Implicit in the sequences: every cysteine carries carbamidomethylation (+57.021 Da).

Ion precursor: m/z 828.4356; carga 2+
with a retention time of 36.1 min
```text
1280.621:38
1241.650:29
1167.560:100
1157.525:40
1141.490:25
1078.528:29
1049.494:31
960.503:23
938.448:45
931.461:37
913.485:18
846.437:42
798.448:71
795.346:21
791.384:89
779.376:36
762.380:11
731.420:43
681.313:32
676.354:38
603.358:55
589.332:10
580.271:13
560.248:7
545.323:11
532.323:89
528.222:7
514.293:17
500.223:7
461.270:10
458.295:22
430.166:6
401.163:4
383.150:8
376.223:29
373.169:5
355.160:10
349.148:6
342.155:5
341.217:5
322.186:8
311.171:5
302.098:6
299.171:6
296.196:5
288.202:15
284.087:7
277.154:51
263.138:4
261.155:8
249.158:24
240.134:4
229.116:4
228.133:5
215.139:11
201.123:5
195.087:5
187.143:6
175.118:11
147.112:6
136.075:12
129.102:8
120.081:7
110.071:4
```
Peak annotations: imm(F) 120.081, y1-H2O 129.102, imm(Y) 136.075, y1 147.112, a2 249.158, y2 261.155, b2 277.154, b3 376.223, y4 461.270, y5 589.332, y6 676.354, y7 791.384, y8 938.448, y9-NH3 1049.494, y10 1167.560
Candidates, best first:
  IYVLTQFN[+0.9840]SQSLNK	99%
Modified residues: deamidation on N8 | Elemental formula: C75H118N18O24 | Theoretical neutral mass: 1654.8566 Da | Error: +0.0 ppm | Intensity explained: 35% | Bond coverage: 10 of 13 | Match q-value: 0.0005 | Protein match: glucose-1-phosphate adenylyltransferase (PPAR00522_LOCUS6179, A0A6U0V060) | Observed mass: 1654.857 Da | Order not shown by the fragments: I1-Y2, T5-Q6, S11-L12

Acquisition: Taxon: Polytomella sp. SAG 198.80. Conditions of this sample: strain: SAG 198.80; material: cells; medium: HBP medium with butyrate (1 gC/L); time: exponential growth phase. The digestion used trypsin. Mass spectrometer: Q Exactive HF.